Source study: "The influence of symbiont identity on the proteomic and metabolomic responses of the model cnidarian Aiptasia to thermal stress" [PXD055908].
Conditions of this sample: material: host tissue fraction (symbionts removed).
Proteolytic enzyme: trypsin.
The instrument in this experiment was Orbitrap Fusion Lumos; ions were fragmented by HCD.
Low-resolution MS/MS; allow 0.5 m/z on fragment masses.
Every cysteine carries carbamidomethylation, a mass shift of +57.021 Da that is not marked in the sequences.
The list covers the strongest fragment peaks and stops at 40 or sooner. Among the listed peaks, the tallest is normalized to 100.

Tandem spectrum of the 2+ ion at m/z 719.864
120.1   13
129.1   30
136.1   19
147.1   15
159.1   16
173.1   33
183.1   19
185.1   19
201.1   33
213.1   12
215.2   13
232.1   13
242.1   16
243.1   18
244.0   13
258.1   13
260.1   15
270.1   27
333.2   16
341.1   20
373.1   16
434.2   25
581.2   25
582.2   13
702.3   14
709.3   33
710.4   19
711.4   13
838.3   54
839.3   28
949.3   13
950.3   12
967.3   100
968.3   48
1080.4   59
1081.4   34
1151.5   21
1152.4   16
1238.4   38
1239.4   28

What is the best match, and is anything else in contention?
VTSALEEQFTTGR
Match confidence: very strong, 99%

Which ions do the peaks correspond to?
232.1: y2, 333.2: y3, 434.2: y4, 581.2: y5, 709.3: y6, 838.3: y7, 967.3: y8, 1080.4: y9, 1151.5: y10, 1238.4: y11, 201.1: b2, 949.3: y8-H2O, 183.1: b2-H2O, 270.1: b3-H2O, 341.1: b4-H2O, 173.1: a2, 260.1: a3, 702.3: a7, 120.1: F immonium, 582.2: y5 isotope, 710.4: y6 isotope, 839.3: y7 isotope, 968.3: y8 isotope, 1081.4: y9 isotope, 1152.4: y10 isotope, 1239.4: y11 isotope

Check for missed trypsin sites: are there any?
None.